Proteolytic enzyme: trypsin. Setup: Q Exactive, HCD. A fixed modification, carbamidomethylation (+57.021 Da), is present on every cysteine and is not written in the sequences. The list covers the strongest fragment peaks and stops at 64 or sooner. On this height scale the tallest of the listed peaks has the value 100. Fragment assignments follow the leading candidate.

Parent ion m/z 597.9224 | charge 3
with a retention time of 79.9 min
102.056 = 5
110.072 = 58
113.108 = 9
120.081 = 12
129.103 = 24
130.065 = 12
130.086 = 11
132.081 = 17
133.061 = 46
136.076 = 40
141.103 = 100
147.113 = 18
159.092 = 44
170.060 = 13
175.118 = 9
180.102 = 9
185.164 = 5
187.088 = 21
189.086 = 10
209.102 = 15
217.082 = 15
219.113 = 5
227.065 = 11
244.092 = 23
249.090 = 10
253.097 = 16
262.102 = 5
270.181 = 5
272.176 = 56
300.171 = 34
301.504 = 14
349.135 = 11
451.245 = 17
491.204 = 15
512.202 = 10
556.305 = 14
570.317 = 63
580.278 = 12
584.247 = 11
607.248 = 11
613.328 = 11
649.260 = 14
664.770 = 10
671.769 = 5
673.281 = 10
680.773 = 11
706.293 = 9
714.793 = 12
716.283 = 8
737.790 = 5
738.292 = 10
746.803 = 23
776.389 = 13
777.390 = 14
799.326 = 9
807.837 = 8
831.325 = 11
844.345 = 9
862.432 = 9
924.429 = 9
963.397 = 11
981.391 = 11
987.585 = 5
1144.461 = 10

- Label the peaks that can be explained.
  y1 at 133.061 | y2 at 262.102 | y3 at 349.135 | y4 at 512.202 | y5 at 649.260 | y7 at 963.397 | y11^2 at 673.281 | y12^2 at 746.803 | b2 at 300.171 | y2-H2O at 244.092 | y11-NH3^2 at 664.770 | y12-H2O^2 at 737.790 | y12-NH3^2 at 738.292 | y13-NH3^2 at 831.325 | a2 at 272.176 | Imm-E at 102.056 | Imm-H at 110.072 | Imm-Y at 136.076 | Imm-W at 159.092

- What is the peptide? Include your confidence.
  {"LWM(ox)TSGHWQHYSEN": 0.98}

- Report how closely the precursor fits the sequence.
  With a calculated m/z of 597.9230, the error comes to -1.0 ppm.

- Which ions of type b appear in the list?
  b2.